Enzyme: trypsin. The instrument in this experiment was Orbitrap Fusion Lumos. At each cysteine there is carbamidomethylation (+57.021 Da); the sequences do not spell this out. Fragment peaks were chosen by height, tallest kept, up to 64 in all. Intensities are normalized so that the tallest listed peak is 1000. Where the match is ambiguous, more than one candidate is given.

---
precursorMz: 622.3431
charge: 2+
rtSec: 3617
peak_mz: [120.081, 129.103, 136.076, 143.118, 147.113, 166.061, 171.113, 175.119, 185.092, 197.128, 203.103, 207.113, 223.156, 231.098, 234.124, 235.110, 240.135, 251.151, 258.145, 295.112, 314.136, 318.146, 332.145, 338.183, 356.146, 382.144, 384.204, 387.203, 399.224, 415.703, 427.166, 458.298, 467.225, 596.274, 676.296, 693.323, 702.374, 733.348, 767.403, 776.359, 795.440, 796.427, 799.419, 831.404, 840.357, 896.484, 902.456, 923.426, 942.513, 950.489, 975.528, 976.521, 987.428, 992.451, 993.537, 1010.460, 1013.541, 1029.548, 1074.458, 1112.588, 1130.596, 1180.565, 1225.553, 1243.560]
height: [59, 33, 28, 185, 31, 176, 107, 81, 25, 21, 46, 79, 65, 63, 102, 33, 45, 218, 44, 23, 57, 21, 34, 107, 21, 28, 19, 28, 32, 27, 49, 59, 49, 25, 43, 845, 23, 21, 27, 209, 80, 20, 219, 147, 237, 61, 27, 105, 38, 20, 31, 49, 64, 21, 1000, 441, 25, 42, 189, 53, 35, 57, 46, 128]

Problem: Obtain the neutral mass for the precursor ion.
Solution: (m/z − 1.00728) × 2 = 1242.672 Da.

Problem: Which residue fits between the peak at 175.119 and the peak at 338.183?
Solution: The residue matching the gap of 163.064 is tyrosine (Y), residue mass 163.063.

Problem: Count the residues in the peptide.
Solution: Residues: 11.

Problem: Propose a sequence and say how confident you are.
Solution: IHPTSIISGYR
Confidence: firm

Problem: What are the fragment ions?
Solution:
136.076,imm. Y
175.119,y1
223.156,a2
251.151,b2
338.183,y2
399.224,PTSI internal
795.440,y7
896.484,y8
975.528,y9-H2O
993.537,y9
1112.588,y10-H2O
1130.596,y10
Likely interfering peptide: AVSFM(ox)PEEYR, charge 2, m/z 622.79; its peaks: b2 171.113, b3 258.145, y3 467.225, y5 693.323, y6 840.357, y7 987.428, y8 1074.458